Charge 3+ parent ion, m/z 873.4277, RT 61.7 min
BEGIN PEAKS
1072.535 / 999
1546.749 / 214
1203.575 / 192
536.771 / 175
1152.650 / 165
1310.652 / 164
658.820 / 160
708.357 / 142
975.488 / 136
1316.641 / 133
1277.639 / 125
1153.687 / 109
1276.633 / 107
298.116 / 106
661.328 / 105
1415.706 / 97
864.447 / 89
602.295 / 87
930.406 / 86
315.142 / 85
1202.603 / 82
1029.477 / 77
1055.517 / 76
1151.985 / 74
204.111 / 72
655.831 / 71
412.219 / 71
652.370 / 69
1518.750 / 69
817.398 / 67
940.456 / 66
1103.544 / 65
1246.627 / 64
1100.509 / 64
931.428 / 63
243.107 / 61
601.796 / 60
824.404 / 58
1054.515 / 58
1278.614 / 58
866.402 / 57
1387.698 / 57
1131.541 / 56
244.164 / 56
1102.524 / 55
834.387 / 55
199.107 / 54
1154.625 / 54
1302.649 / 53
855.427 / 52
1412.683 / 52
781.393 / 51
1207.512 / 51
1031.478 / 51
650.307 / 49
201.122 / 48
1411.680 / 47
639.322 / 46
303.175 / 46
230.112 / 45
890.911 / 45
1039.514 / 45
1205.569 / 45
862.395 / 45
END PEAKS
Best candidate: FTQWDRPTVANVMPTGGVTQEQR [probable, 90%]
Formula: C113H176N34O36S
Calculated mass: 2617.2707 Da
Error: -3.6 ppm
Explained intensity: 57%
Bond coverage: 11 of 22
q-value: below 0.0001
Marked peaks:
BEGIN PEAKS
1072.535 / 999 y10
1546.749 / 214 b13
1203.575 / 192 y11
536.771 / 175 y10^2+
1152.650 / 165 unknown
1310.652 / 164 unknown
658.820 / 160 b11^2+
708.357 / 142 b12^2+
975.488 / 136 y9
1316.641 / 133 b11
1277.639 / 125 unknown
1153.687 / 109 unknown
1276.633 / 107 unknown
298.116 / 106 unknown
661.328 / 105 y5
1415.706 / 97 b12
864.447 / 89 unknown
602.295 / 87 y11^2+
930.406 / 86 unknown
315.142 / 85 int QW
1202.603 / 82 b10
1029.477 / 77 unknown
1055.517 / 76 y10-NH3
1151.985 / 74 unknown
204.111 / 72 unknown
655.831 / 71 unknown
412.219 / 71 int PTGGV
652.370 / 69 unknown
1518.750 / 69 a13
817.398 / 67 unknown
940.456 / 66 unknown
1103.544 / 65 unknown
1246.627 / 64 unknown
1100.509 / 64 unknown
931.428 / 63 b7
243.107 / 61 unknown
601.796 / 60 b10^2+
824.404 / 58 y22^3+
1054.515 / 58 y10-H2O
1278.614 / 58 unknown
866.402 / 57 unknown
1387.698 / 57 unknown
1131.541 / 56 b9
244.164 / 56 unknown
1102.524 / 55 unknown
834.387 / 55 b6
199.107 / 54 int PT
1154.625 / 54 unknown
1302.649 / 53 y12
855.427 / 52 unknown
1412.683 / 52 unknown
781.393 / 51 unknown
1207.512 / 51 unknown
1031.478 / 51 unknown
650.307 / 49 b11-NH3^2+
201.122 / 48 int TV
1411.680 / 47 unknown
639.322 / 46 unknown
303.175 / 46 y2
230.112 / 45 int TQ
890.911 / 45 unknown
1039.514 / 45 unknown
1205.569 / 45 unknown
862.395 / 45 unknown
END PEAKS
Probably co-isolated: GANQTLATEDGFTPLAVAM[Oxidation]QQGHDK (3+, m/z 872.75): b3 243.107, y8 930.406, y9 1029.477, y10 1100.509, y12 1310.652

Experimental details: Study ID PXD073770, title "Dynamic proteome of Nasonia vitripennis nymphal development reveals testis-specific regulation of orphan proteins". Sample species: Nasonia vitripennis. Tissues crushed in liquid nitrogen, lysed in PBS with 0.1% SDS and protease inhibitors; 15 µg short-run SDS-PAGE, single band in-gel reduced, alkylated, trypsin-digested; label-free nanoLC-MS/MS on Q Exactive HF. Proteins were subjected to digestion with trypsin. The peptides were measured on Q Exactive HF.